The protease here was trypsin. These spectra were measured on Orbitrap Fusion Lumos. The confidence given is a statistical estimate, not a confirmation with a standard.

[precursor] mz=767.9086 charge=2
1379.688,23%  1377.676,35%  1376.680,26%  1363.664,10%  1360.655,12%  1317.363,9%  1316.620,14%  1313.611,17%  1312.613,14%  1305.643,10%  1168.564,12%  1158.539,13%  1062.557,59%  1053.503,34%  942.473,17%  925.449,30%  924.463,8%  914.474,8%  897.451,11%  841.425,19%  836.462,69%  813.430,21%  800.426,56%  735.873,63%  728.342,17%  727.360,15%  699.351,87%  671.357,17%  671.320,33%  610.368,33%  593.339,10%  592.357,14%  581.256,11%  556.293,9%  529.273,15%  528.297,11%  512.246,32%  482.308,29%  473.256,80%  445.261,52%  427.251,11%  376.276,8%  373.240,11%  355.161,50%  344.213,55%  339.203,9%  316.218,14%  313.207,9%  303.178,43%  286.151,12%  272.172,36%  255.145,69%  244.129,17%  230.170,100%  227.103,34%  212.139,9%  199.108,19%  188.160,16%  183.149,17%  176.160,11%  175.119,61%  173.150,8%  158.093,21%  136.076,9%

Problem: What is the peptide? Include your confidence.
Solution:
  [TMT6plex]-NEPEPEQPIPR (confidence 99%)

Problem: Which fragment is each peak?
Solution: 175.119 (y(1)), 272.172 (y(2)), 482.308 (y(4)), 610.368 (y(5)), 836.462 (y(7)), 1062.557 (y(9)), 344.213 (b(1)), 473.256 (b(2)), 699.351 (b(4)), 925.449 (b(6)), 1053.503 (b(7)), 158.093 (y(1)-NH3), 255.145 (y(2)-NH3), 593.339 (y(5)-NH3), 316.218 (a(1)), 445.261 (a(2)), 671.357 (a(4)), 897.451 (a(6)), 199.108 (EP-CO internal), 227.103 (EP internal), 339.203 (QPI internal), 355.161 (PEQ internal), 581.256 (PEPEQ internal), 230.170 (intact tag)

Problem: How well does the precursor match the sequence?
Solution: The mass error is +2.4 ppm, as the calculated m/z is 767.9068.

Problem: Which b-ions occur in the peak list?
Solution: b1, b2, b4, b6 and b7.